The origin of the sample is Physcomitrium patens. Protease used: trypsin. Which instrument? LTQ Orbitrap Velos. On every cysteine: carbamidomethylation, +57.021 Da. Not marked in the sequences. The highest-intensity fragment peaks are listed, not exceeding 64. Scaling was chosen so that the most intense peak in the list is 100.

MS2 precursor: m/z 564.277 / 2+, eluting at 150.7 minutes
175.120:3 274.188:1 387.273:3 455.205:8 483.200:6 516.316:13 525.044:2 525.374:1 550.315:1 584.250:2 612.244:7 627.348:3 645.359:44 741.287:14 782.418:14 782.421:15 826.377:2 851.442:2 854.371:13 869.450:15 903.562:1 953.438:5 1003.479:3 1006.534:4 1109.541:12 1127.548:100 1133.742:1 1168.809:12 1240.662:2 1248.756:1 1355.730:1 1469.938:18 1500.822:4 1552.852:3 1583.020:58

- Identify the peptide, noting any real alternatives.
  (pyro)-QFSHEELVR
Est. probability: 99%
Lower-ranked matches: none

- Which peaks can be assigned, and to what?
  - y1, 175.120
- y2, 274.188
- y3, 387.273
- a4, 455.205
- b4, 483.200
- y4, 516.316
- a5, 584.250
- b5, 612.244
- y5-H2O, 627.348
- y5, 645.359
- b6, 741.287
- y6, 782.418
- a7, 826.377
- y7-H2O, 851.442
- b7, 854.371
- y7, 869.450
- b8, 953.438
- p, 1127.548